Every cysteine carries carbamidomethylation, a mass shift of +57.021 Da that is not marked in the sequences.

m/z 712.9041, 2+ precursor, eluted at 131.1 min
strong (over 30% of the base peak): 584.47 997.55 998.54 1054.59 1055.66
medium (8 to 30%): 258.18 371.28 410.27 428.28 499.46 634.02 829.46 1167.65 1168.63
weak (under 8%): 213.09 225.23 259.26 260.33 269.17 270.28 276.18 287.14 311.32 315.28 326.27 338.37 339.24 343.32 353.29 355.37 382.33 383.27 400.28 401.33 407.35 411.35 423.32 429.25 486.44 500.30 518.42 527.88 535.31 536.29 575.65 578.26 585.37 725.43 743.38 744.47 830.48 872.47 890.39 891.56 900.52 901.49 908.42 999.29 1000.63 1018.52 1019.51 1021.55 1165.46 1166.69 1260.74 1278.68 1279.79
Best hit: TGVLGPAFFQFLK
P(correct): 0.99
Mods: none; Mass error: +5.1 ppm; Matched intensity: 92%; Bonds covered: 11 of 12; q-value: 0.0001; Protein match: Hemerythrin-like domain-containing protein (Bd3532, Q6MHK9); Protein positions: 101-113; Taxon: Bdellovibrio bacteriovorus; Precursor neutral mass: 1423.794 Da
Explained peaks: y9 = 1054.59; y8 = 997.55; y9 M+1 = 1055.66; y10 2+ = 584.47; y8 M+1 = 998.54; y8 2+ = 499.46; y10 = 1167.65; b5-H2O = 410.27; y10 M+1 = 1168.63; y6 = 829.46; b3 = 258.18; b5 = 428.28; y11 2+ = 634.02; b4 = 371.28; a5 = 400.28; y9 2+ = 527.88; y6 M+1 = 830.48; b12 = 1278.68; b7-H2O = 578.26; b8-H2O = 725.43; y4 = 535.31; y3 = 407.35; b8 = 743.38; y7 = 900.52; b9 = 890.39; b12 M+1 = 1279.79; a4 = 343.32; b10 = 1018.52; b5-H2O M+1 = 411.35; b11 = 1165.46; b4-H2O = 353.29; b9 M+1 = 891.56; y4 M+1 = 536.29; b5 M+1 = 429.25; y7 M+1 = 901.49; b10 M+1 = 1019.51; b8 M+1 = 744.47

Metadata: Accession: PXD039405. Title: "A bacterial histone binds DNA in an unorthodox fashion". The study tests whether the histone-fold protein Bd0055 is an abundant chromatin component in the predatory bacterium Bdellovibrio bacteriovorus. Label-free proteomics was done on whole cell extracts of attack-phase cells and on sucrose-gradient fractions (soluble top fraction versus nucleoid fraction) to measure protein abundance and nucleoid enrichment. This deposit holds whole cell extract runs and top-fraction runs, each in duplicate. Sample conditions: organism: Bdellovibrio bacteriovorus; material: cells; extract: sucrose gradient top fraction (soluble cytosolic proteins); method: LTQ Orbitrap Velos, CID, 120 min stepped gradient. Proteins were proteolysed with trypsin. Frag. method: CID. Expect fragment mass errors of up to 0.5 m/z.